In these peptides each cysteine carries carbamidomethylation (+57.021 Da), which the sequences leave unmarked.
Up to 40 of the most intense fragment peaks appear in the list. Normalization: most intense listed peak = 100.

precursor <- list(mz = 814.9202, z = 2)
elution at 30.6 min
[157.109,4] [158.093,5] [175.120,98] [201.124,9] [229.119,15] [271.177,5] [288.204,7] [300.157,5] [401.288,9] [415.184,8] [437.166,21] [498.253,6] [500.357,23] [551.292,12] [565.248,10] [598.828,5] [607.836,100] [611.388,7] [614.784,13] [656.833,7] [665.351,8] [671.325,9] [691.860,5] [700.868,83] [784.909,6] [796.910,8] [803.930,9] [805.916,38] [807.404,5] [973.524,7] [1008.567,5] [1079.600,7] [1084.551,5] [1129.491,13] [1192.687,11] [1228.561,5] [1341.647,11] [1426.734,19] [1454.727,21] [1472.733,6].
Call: VEADIAGHGQEVLIR with a sodium ion in place of a proton (+21.982 Da); the site is not settled - 90%
Source protein: Myoglobin (MB, P68082)
Organism: Equus caballus
Interpreted peaks:
y1-18	157.11
y1-17	158.09
y1	175.12
a2	201.12
b2	229.12
y2-17	271.18
y2	288.20
b3	300.16
y3	401.29
b4	437.17
y4	500.36
b11(2+)	565.25
y5-18	611.39
b12(2+)	614.78
y12-17(2+)	656.83
y12(2+)	665.35
b13(2+)	671.33
y13-18(2+)	691.86
y13(2+)	700.87
p-18(2+)	805.92
y9	1008.57
y10	1079.60
b11	1129.49
y11	1192.69
b12	1228.56
b13	1341.65
a14	1426.73
b14	1454.73

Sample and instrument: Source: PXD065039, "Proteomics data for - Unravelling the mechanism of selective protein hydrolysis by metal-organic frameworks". Species: Bos taurus. The study asks how the zirconium metal-organic framework UiO-66 selectively hydrolyses whole proteins. Purified proteins (bovine cytochrome c and hemoglobin, horse myoglobin) were incubated with UiO-66 and the resulting peptides were analysed by LC-MS/MS and compared with molecular docking to find the cleavage sites. Conditions of this sample: material: purified myoglobin; treatment: UiO-66 hydrolysis. Protease: trypsin. Note that the instrument was Q Exactive HF.